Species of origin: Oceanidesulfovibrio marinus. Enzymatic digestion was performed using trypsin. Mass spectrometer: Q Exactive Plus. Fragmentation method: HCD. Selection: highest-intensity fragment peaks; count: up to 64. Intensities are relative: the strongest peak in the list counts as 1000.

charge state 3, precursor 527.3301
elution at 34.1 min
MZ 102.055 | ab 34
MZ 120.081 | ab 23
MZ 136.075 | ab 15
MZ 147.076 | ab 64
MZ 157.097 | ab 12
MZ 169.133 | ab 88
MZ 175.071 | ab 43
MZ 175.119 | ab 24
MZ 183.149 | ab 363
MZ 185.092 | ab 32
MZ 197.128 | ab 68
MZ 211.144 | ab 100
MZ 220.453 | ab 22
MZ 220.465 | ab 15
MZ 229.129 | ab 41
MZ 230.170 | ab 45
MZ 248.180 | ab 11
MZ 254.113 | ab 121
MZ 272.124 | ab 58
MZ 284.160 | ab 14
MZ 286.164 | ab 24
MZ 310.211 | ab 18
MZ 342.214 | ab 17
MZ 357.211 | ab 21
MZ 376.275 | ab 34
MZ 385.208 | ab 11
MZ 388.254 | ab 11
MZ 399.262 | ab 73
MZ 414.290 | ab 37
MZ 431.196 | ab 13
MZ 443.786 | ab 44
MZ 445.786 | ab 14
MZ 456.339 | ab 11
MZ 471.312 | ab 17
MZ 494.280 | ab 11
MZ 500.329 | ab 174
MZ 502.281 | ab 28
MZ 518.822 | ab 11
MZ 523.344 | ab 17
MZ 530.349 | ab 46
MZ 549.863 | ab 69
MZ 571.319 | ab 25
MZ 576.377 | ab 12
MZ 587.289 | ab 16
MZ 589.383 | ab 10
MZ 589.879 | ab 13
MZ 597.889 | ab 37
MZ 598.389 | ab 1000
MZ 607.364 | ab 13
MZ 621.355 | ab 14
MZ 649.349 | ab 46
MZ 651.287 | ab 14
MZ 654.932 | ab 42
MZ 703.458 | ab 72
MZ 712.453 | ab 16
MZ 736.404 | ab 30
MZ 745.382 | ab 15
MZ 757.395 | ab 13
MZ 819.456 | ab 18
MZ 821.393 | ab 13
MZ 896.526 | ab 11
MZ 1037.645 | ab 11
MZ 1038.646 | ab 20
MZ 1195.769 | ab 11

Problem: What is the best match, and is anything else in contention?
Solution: SSPIPVLTVRPGK[+229.1629] (99%)

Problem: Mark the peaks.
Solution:
m/z 598.39: y9(2+)
m/z 183.15: internal PI-28
m/z 500.33: y7(2+)
m/z 254.11: b3-18
m/z 211.14: internal PI
m/z 169.13: internal PV-28
m/z 703.46: y11(2+)
m/z 549.86: y8(2+)
m/z 197.13: internal PV
m/z 147.08: a2
m/z 272.12: b3
m/z 530.35: y3
m/z 230.17: intact tag
m/z 443.79: y6(2+)
m/z 175.07: b2
m/z 654.93: y10(2+)
m/z 376.28: y1
m/z 185.09: internal SP
m/z 357.21: a4
m/z 310.21: internal IPV
m/z 589.88: y9-17(2+)
m/z 157.10: internal SP-28
m/z 1195.77: y9
m/z 385.21: b4
m/z 589.38: y9-18(2+)